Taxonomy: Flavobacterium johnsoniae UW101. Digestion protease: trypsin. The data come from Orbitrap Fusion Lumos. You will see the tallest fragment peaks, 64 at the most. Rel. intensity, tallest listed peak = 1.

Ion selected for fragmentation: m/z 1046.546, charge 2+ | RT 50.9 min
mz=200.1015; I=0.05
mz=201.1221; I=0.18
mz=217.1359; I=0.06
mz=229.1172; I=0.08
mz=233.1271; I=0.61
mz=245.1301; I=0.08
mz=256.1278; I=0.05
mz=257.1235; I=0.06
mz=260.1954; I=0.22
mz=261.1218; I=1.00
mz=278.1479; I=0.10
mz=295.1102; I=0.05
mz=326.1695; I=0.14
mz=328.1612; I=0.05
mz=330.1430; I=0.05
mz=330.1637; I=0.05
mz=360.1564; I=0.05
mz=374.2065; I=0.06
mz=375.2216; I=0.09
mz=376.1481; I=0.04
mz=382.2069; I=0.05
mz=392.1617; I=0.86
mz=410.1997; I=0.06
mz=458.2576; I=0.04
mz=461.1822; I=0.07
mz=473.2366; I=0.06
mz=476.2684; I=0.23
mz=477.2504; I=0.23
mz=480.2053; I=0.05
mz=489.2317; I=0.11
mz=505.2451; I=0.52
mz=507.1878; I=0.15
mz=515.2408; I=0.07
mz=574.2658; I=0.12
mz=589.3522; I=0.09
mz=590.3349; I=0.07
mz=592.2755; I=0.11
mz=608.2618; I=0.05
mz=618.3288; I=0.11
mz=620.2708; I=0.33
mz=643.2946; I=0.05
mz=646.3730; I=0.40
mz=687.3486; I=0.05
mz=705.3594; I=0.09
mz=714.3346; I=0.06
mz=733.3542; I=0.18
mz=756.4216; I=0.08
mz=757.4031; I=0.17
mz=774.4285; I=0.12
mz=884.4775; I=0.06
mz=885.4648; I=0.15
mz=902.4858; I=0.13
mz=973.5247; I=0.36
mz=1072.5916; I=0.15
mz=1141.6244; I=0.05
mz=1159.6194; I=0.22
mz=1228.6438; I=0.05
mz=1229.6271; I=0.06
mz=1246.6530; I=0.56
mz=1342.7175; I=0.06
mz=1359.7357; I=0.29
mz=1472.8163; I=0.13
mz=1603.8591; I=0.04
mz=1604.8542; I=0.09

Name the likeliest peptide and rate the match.
DIPYMLISSVAQQGLTDLK (high, 99%)

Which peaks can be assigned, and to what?
y2 (260.20); y3 (375.22); y4 (476.27); y5 (589.35); y6 (646.37); y7 (774.43); y8 (902.49); y9 (973.52); y10 (1072.59); y11 (1159.62); y12 (1246.65); y13 (1359.74); y14 (1472.82); y15 (1603.86); b2 (229.12); b3 (326.17); b4 (489.23); b5 (620.27); b6 (733.35); y4-18 (458.26); y7-18 (756.42); y7-17 (757.40); y8-18 (884.48); y8-17 (885.46); y12-18 (1228.64); y12-17 (1229.63); y13-17 (1342.72); a2 (201.12); a5 (592.28); a6 (705.36); internal-AQ (200.10); internal-ML-28 (217.14); internal-PY-28 (233.13); internal-ML (245.13); internal-QQ (257.12); internal-PY (261.12); internal-YM (295.11); internal-AQQ (328.16); internal-LTD (330.16); internal-IPY (374.21); internal-PYM (392.16); internal-IPYM (505.25); internal-PYMLI (618.33)

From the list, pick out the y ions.
y2, y3, y4, y5, y6, y7, y8, y9, y10, y11, y12, y13, y14 and y15.

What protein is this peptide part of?
GTPase Obg (obg, A5FMX0), residues 306 to 324.

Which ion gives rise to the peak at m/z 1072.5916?
The ion y10 accounts for m/z 1072.5916: the last 10 residues (VAQQGLTDLK), charge 1+.

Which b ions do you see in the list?
b2, b3, b4, b5 and b6.